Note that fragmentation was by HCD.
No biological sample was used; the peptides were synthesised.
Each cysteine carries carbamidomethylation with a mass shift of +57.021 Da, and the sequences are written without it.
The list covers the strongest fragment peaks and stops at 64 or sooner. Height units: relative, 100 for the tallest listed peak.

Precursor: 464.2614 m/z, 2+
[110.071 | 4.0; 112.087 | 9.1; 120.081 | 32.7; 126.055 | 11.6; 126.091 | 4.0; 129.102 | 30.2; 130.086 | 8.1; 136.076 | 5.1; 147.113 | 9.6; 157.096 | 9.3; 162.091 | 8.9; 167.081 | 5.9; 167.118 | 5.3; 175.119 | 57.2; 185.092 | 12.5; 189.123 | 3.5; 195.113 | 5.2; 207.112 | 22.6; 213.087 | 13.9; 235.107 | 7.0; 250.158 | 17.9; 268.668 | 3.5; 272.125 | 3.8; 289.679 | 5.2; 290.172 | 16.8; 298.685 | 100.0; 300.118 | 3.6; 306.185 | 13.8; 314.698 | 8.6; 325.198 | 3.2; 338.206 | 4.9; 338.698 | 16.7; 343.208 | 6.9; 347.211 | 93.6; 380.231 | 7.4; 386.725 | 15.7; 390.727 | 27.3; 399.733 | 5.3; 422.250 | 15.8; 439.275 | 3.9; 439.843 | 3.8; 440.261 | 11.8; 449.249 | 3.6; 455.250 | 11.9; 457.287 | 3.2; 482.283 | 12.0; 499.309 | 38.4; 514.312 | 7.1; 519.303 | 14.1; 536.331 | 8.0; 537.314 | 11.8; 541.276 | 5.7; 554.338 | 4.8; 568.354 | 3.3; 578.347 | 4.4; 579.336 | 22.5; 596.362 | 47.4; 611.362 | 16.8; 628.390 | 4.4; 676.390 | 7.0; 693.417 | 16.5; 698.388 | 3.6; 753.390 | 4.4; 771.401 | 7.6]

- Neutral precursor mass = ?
  By the relation M = (m/z − 1.00728) × 2, M is 926.508 Da.

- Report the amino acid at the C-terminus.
  Arginine (R)

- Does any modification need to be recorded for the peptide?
  Nope.

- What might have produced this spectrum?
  {"FSPPPARR": "almost certain"}

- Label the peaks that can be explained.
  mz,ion
112.087,imm. R-NH3
120.081,imm. F
157.096,internal-SP-CO
167.081,internal-SP-H2O
167.118,internal-PP-CO
175.119,y(1)
185.092,internal-SP
195.113,internal-PP
207.112,a(2)
235.107,b(2)
250.158,y(4)^2
290.172,y(5)-NH3^2
298.685,y(5)^2
325.198,internal-PAR
338.698,y(6)-NH3^2
347.211,y(6)^2
390.727,y(7)^2
422.250,internal-PPAR
482.283,y(4)-NH3
499.309,y(4)
519.303,internal-PPPAR
579.336,y(5)-NH3
596.362,y(5)
676.390,y(6)-NH3
693.417,y(6)